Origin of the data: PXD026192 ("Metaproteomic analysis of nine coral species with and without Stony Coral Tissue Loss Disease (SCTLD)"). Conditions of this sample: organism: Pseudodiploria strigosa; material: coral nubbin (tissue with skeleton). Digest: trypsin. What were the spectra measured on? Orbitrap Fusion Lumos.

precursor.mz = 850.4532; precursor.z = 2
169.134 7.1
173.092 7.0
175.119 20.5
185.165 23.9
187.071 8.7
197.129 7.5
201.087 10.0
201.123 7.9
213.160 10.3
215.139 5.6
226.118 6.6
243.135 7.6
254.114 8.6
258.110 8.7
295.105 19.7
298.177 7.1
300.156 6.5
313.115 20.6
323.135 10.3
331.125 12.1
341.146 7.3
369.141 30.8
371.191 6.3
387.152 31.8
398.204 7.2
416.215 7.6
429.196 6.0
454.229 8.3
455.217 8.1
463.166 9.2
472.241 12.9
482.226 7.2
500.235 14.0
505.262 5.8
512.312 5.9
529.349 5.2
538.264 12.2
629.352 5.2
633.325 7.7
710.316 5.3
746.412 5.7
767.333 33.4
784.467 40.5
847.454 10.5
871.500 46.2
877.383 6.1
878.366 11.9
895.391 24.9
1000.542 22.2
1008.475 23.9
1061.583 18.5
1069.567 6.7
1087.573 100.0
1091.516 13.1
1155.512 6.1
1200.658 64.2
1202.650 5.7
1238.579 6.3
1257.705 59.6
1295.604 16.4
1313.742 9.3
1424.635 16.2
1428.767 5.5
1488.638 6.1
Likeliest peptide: EAADIISESPSALQLR (almost certain)
Elemental formula: C72H122N20O27
Bond coverage: 10 of 15
Neutral mass: 1698.892 Da
Order not shown by the fragments: E1-A2, P10-A12, L13-L15
Identified fragments: a2 (173.092); y1 (175.119); internal AD (187.071); b2 (201.087); internal IS (201.123); b3-H2O (254.114); internal AAD (258.110); internal ADI (300.156); b4-H2O (369.141); internal AADI (371.191); b4 (387.152); a5 (472.241); b5-H2O (482.226); b5 (500.235); y4 (529.349); y7 (784.467); y8 (871.500); y9 (1000.542); y10-H2O (1069.567); y10 (1087.573); y11 (1200.658); y12 (1313.742); y13 (1428.767)